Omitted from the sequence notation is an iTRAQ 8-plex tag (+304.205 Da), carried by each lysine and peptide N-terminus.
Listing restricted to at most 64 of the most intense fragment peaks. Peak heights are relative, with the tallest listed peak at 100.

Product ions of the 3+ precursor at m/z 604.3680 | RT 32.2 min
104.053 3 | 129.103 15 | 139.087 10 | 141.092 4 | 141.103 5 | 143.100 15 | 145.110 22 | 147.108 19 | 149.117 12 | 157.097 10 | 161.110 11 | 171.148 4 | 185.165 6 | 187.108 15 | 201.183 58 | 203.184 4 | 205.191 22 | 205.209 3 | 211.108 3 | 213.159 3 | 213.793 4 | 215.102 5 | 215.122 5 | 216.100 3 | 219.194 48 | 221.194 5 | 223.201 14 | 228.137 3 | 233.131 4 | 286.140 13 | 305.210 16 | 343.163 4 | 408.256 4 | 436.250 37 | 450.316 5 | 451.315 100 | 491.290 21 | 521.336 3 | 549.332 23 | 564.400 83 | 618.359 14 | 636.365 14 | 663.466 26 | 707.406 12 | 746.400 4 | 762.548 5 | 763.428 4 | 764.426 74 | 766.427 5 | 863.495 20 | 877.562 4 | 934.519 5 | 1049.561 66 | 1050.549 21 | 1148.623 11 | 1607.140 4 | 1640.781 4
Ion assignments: 104.053 imm M, 129.103 internal GV-CO, 157.097 internal GV, 185.165 internal VL-CO, 187.108 internal DV-CO, 213.159 internal VL, 215.102 internal DV, 286.140 internal VAD, 305.210 whole tag, 408.256 a1, 436.250 b1, 451.315 y1, 521.336 a2, 549.332 b2, 564.400 y2, 618.359 b3-H2O, 636.365 b3, 663.466 y3, 707.406 b4, 762.548 y4, 764.426 b5, 863.495 b6, 877.562 y5, 934.519 b7, 1049.561 b8, 1148.623 b9
Proposed sequence: MLSAGVADVVLK
Confidence: confident, 99%
Modified residues: only the fixed ones | Precursor error: -1.4 ppm | Precursor neutral mass: 1810.082 Da | Order not fixed by the main ion series: none

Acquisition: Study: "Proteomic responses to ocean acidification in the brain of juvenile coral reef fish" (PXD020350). The origin of the sample is Acanthochromis polyacanthus. Recorded for this sample: material: whole brain; time: juvenile, 5 weeks old; extract: protein, tryptic peptides, SCX fractionated; mixed channels: control and elevated CO2 (short-term, long-term, inter-generational) for sensitive and tolerant parental phenotypes. Cleaved with trypsin. The mass spectrometer was Q Exactive HF.